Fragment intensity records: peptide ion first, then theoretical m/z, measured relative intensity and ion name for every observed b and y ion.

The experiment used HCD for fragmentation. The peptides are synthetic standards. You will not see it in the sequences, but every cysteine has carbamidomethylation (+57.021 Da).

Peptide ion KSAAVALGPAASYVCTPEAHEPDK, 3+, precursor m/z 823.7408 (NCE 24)
#1 147.113/0.23 y1
#2 359.193/0.50 y3
#3 457.277/0.34 b5
#4 461.717/0.26 y8++
#5 469.277/0.25 b11++
#6 592.256/0.26 y10++
#7 594.325/0.25 b13++
#8 641.398/0.40 b7
#9 641.790/0.28 y11++
#10 698.420/0.24 b8
#11 766.838/0.41 y13++
#12 774.398/0.26 b16++
#13 886.401/0.32 y16++
#14 914.912/0.48 y17++
#15 922.427/1.00 y8
#16 971.454/0.44 y18++
#17 1006.973/0.57 y19++
#18 1023.474/0.34 y9
#19 1056.015/0.47 b21++
#20 1056.507/0.28 y20++
#21 1104.541/0.29 b22++
#22 1183.505/0.67 y10
#23 1187.642/0.31 b13
#24 1282.573/0.30 y11

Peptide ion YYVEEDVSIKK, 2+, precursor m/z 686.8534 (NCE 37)
#1 147.113/0.17 y1
#2 275.208/0.60 y2
#3 327.134/1.00 b2
#4 388.292/0.20 y3
#5 426.202/0.06 b3
#6 475.324/0.47 y4
#7 523.790/0.03 y9++
#8 555.245/0.02 b4
#9 574.392/0.36 y5
#10 689.419/0.20 y6
#11 799.314/0.02 b6
#12 818.462/0.30 y7
#13 947.504/0.60 y8
#14 1046.573/0.57 y9
#15 1209.636/0.11 y10

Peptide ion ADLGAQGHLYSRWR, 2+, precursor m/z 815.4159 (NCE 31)
#1 175.119/0.07 y1
#2 187.071/0.01 b2
#3 300.155/0.01 b3
#4 357.177/0.02 b4
#5 361.198/0.03 y2
#6 428.214/0.02 b5
#7 509.272/0.02 y7++
#8 537.783/0.02 y8++
#9 556.273/0.01 b6
#10 601.812/0.02 y9++
#11 604.331/0.01 y4
#12 613.294/0.01 b7
#13 635.320/0.01 b12++
#14 637.331/0.02 y10++
#15 665.842/0.02 y11++
#16 722.384/1.00 y12++
#17 728.360/0.01 b13++
#18 750.353/0.07 b8
#19 767.395/0.02 y5
#20 779.897/0.01 y13++
#21 863.437/0.06 b9
#22 880.479/0.01 y6
#23 1017.538/0.01 y7
#24 1026.500/0.01 b10
#25 1074.559/0.01 y8
#26 1113.532/0.01 b11
#27 1202.618/0.01 y9
#28 1269.633/0.02 b12
#29 1330.676/0.01 y11
#30 1455.713/0.01 b13

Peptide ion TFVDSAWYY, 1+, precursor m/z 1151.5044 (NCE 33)
#1 249.123/1.00 b2
#2 345.145/0.53 y2
#3 348.192/0.26 b3
#4 463.219/0.43 b4
#5 550.251/0.13 b5
#6 621.288/0.39 b6
#7 807.367/0.29 b7
#8 970.430/0.25 b8

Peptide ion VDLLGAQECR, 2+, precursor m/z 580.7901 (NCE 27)
#1 175.119/0.02 y1
#2 215.103/0.16 b2
#3 328.187/0.56 b3
#4 332.148/0.01 y5++
#5 335.150/0.06 y2
#6 360.658/0.01 y6++
#7 417.200/0.08 y7++
#8 441.271/0.05 b4
#9 464.192/0.06 y3
#10 473.742/0.09 y8++
#11 498.292/0.01 b5
#12 531.256/0.01 y9++
#13 569.329/0.01 b6
#14 592.251/0.12 y4
#15 663.288/0.13 y5
#16 697.388/0.01 b7
#17 720.309/1.00 y6
#18 826.430/0.01 b8
#19 833.393/0.26 y7
#20 946.477/0.07 y8
#21 986.461/0.01 b9
#22 1061.504/0.05 y9

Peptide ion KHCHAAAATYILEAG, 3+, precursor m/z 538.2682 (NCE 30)
#1 147.076/0.27 y2
#2 276.119/0.04 y3
#3 388.685/0.03 b7++
#4 389.203/0.01 y4
#5 424.203/0.05 b8++
#6 474.727/0.26 b9++
#7 556.259/0.93 b10++
#8 612.801/1.00 b11++
#9 669.343/0.36 b12++
#10 705.325/0.02 b6
#11 733.864/0.15 b13++
#12 776.362/0.02 b7
#13 847.399/0.03 b8
#14 948.447/0.05 b9
#15 1111.510/0.08 b10
#16 1224.594/0.03 b11

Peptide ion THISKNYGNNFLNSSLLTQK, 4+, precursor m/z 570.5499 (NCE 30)
#1 147.113/0.14 y1
#2 239.114/0.50 b2
#3 275.171/0.14 y2
#4 301.697/0.05 y5++
#5 352.198/0.25 b3
#6 376.219/0.56 y3
#7 489.303/0.70 y4
#8 508.251/0.05 b9++
#9 565.273/1.00 b10++
#10 602.387/0.42 y5
#11 638.807/0.64 b11++
#12 681.368/0.07 b6
#13 689.419/0.40 y6
#14 695.349/0.20 b12++
#15 752.371/0.06 b13++
#16 776.451/0.31 y7
#17 890.494/0.51 y8

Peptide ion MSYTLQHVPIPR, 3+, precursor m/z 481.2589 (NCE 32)
#1 175.119/0.06 y1
#2 219.080/0.09 b2
#3 241.658/0.02 y4++
#4 272.172/0.15 y2
#5 359.722/0.07 y6++
#6 385.256/0.03 y3
#7 423.751/0.02 y7++
#8 431.200/0.01 b7++
#9 482.309/1.00 y4
#10 483.191/0.01 b4
#11 530.817/0.14 y9++
#12 581.377/0.23 y5
#13 612.348/0.10 y10++
#14 655.864/0.18 y11++
#15 718.436/0.35 y6
#16 846.494/0.17 y7
#17 861.392/0.01 b7
#18 959.578/0.06 y8
#19 1060.626/0.04 y9

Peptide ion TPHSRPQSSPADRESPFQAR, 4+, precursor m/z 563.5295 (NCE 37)
#1 175.119/0.09 y1
#2 199.108/0.08 b2
#3 309.672/0.03 y5++
#4 336.167/0.03 b3
#5 374.215/0.03 y3
#6 425.214/0.03 y11+++
#7 495.759/0.24 y8++
#8 521.283/0.03 y4
#9 538.268/0.16 b10++
#10 553.273/0.05 y9++
#11 558.273/0.03 y15+++
#12 610.306/0.06 y16+++
#13 618.336/0.10 y5
#14 637.318/0.20 y11++
#15 639.317/0.96 y17+++
#16 680.834/0.04 y12++
#17 685.003/1.00 y18+++
#18 705.368/0.05 y6
#19 717.354/0.15 y19+++
#20 724.350/0.05 y13++
#21 817.388/0.02 b15++
#22 834.410/0.05 y7
#23 836.906/0.15 y15++